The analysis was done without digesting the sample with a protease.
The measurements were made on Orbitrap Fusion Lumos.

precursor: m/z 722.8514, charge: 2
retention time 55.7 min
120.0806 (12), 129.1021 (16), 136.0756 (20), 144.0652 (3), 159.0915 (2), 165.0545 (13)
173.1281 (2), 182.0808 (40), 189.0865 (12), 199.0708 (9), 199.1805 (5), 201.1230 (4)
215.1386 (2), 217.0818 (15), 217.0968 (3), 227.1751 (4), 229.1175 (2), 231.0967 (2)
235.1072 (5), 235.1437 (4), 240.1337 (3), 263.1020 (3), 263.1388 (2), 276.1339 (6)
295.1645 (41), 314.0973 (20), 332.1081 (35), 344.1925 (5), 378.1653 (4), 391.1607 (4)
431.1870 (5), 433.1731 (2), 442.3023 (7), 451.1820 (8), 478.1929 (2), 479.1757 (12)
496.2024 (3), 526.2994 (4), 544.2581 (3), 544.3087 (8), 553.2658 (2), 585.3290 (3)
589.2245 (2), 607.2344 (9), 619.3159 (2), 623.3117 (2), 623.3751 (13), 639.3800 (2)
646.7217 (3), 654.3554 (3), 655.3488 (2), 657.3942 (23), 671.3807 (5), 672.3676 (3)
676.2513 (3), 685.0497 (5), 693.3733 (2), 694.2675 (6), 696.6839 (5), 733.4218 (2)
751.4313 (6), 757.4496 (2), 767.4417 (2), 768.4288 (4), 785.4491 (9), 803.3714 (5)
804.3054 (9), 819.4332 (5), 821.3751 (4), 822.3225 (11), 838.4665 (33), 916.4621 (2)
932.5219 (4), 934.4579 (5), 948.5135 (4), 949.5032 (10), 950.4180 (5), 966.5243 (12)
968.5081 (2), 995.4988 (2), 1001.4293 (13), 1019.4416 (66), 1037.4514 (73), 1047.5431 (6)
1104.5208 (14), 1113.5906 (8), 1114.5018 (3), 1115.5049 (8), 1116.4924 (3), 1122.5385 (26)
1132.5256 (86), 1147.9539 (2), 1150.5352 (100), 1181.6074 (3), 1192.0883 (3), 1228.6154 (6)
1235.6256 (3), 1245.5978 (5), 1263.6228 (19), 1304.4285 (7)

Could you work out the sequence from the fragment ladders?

In neutral form, the 2+ precursor at m/z 722.8514 has a mass of 1443.688 Da.

y series (read from the C-terminus; start 19.018, water plus a proton):
y1 182.0808: +163.0630 = Y
y2 295.1645: +113.0837 = L/I
y(n) 623.3751: +328.2106 = an unread stretch
y(n) 751.4313: +128.0562 = Q
y(n) 838.4665: +87.0352 = S
y(n) 966.5243: +128.0578 = Q
y(n) 1113.5906: +147.0663 = F
y(n) 1228.6154: +115.0248 = D
Difference between MH+ and the last y ion: 216.08 = a gap consistent with C + L/I, or D + T, or E + S

b ions read from the N-terminal end; the starting point is a proton (1.007):
b2 217.0818: +216.0745 = a gap consistent with C + L/I, or D + T, or E + S
b3 332.1081: +115.0263 = D
b4 479.1757: +147.0676 = F
b5 607.2344: +128.0587 = Q
b6 694.2675: +87.0331 = S
b7 822.3225: +128.0550 = Q
b8 950.4180: +128.0955 = K
b9 1037.4514: +87.0334 = S
b10 1150.5352: +113.0838 = L/I
b11 1263.6228: +113.0876 = L/I
The last b ion falls 163.06 short of MH+ minus water, which corresponds to Y

Reading, N- to C-terminus: (216.0745 Da)DFQSQKSLLY (unresolved stretches are given as masses). L is written for L/I.

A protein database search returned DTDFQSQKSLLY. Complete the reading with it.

DT accounts for the 216.0745 gap (calc. 216.075).
Total: 1443.688 Da calculated, 1443.688 Da from the precursor.

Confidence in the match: 99%
Peak annotations: 120.08 (F immonium); 136.08 (Y immonium); 173.13 (int(SL-CO)); 182.08 (y1); 189.09 (a2); 199.07 (b2-H2O); 199.18 (int(LL-CO)); 201.12 (int(SL)); 217.08 (b2); 227.18 (int(LL)); 235.11 (int(DF-CO)); 263.10 (int(DF)); 276.13 (int(FQ)); 295.16 (y2); 314.10 (b3-H2O); 332.11 (b3); 344.19 (int(SQK)); 391.16 (int(DFQ)); 442.30 (int(KSLL)); 451.18 (a4); 478.19 (int(DFQS)); 479.18 (b4); 589.22 (b5-H2O); 607.23 (b5); 623.31 (b11-H2O²⁺); 623.38 (y5); 676.25 (b6-H2O); 694.27 (b6); 733.42 (y6-H2O); 751.43 (y6); 822.32 (b7); 838.47 (y7); 948.51 (y8-H2O); 949.50 (y8-NH3); 950.42 (b8); 966.52 (y8); 1019.44 (b9-H2O); 1037.45 (b9); 1113.59 (y9); 1122.54 (a10); 1132.53 (b10-H2O); 1150.54 (b10); 1228.62 (y10); 1235.63 (a11); 1245.60 (b11-H2O); 1263.62 (b11)